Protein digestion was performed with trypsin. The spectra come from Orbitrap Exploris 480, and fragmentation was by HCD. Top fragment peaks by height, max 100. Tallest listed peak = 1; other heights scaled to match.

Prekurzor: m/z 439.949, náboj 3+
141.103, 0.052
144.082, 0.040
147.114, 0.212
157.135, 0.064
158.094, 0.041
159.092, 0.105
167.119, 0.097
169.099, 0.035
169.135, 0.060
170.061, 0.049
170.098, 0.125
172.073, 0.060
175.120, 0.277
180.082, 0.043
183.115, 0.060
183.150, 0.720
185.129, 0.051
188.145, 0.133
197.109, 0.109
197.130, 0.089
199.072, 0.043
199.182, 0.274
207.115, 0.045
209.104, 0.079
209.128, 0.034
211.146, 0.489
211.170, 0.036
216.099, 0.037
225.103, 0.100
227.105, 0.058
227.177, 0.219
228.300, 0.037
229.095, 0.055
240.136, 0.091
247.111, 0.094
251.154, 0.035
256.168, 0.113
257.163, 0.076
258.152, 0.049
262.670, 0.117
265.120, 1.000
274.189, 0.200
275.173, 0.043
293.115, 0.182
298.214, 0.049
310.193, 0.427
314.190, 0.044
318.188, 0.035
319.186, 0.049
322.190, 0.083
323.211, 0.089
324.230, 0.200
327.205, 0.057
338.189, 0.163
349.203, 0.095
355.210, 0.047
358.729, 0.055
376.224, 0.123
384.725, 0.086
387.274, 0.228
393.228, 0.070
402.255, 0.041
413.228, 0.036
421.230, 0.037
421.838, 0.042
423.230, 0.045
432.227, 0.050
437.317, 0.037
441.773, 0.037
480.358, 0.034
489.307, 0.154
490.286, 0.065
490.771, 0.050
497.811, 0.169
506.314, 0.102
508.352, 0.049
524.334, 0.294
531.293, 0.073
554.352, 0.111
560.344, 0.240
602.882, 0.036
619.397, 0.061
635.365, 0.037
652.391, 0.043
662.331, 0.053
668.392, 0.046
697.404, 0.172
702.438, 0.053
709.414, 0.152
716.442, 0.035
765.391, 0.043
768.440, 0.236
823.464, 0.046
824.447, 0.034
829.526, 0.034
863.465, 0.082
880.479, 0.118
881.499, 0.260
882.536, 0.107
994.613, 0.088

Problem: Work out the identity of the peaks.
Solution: 147.114 y1 | 183.150 a2 | 211.146 b2 | 257.163 y2-H2O | 275.173 y2 | 298.214 LLA internal | 322.190 LAH internal | 324.230 b3 | 349.203 y6++ | 376.224 y3 | 384.725 y7++ | 393.228 LAHA internal | 402.255 y11+++ | 437.317 b4 | 489.307 y4 | 497.811 y9++ | 508.352 PLLLA internal | 554.352 y10++ | 560.344 y5 | 602.882 y11++ | 697.404 y6 | 768.440 y7 | 994.613 y9

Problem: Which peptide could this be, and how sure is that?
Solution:
- LPLLLAHALTQK (secure)